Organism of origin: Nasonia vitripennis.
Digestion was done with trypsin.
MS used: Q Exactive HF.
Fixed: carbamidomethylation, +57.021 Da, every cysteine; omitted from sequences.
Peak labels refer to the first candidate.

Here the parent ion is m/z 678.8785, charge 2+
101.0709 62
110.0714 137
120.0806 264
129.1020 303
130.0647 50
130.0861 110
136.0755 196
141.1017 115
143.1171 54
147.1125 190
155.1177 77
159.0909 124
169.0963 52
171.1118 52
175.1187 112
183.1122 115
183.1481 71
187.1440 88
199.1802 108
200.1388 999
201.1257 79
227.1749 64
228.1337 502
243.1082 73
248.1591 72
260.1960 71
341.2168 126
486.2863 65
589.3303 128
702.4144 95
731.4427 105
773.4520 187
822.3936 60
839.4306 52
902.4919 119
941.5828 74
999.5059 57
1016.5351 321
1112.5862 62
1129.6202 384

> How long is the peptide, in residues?
12 residues.

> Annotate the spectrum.
147.1125: y1
248.1591: y2
589.3303: y5
702.4144: y6
773.4520: y7
902.4919: y8
1016.5351: y9
1129.6202: y10
228.1337: b2
341.2168: b3
129.1020: y1-H2O
130.0861: y1-NH3
999.5059: y9-NH3
1112.5862: y10-NH3
200.1388: a2
199.1802: IL-CO internal
227.1749: IL internal
243.1082: NQ internal
101.0709: immonium Q

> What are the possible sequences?
* NILNEALNQVTK, probability 99%

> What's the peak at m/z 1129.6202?
The signal at m/z 1129.6202 corresponds to y10, namely the last 10 residues (LNEALNQVTK), charge 1+.

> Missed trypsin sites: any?
Zero.

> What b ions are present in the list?
b2 and b3.